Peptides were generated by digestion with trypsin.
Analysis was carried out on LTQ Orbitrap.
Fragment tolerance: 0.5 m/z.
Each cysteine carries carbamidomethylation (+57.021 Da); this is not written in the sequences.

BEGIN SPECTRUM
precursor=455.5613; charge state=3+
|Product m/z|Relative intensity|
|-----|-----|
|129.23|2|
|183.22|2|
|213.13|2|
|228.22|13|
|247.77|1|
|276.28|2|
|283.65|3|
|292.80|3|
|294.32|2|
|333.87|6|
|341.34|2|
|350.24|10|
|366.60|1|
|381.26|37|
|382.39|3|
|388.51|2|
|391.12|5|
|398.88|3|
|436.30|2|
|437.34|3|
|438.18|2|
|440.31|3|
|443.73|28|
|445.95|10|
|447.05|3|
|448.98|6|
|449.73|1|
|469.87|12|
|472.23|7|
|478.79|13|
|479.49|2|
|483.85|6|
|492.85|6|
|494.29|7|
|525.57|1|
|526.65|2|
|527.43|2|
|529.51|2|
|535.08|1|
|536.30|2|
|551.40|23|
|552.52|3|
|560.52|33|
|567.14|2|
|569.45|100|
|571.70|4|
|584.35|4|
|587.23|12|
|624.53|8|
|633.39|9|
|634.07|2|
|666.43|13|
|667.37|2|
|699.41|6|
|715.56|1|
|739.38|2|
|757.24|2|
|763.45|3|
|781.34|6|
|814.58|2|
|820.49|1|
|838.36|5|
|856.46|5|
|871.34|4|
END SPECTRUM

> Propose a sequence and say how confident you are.
1. VKPDSGDDGISFK | 99%

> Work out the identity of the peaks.
y11²⁺	569.45
y3	381.26
y11-H2O²⁺	560.52
y5	551.40
b2	228.22
y6	666.43
b7²⁺	350.24
y12²⁺	633.39
y4	494.29
b10²⁺	492.85
b7	699.41
y6²⁺	333.87
y7	781.34
y8	838.36
b9	871.34
b6	584.35
y3 isotope	382.39
y7-H2O	763.45
y5 isotope	552.52
b6²⁺	292.80
b4	440.31
b9²⁺	436.30
y6 isotope	667.37
y1-H2O	129.23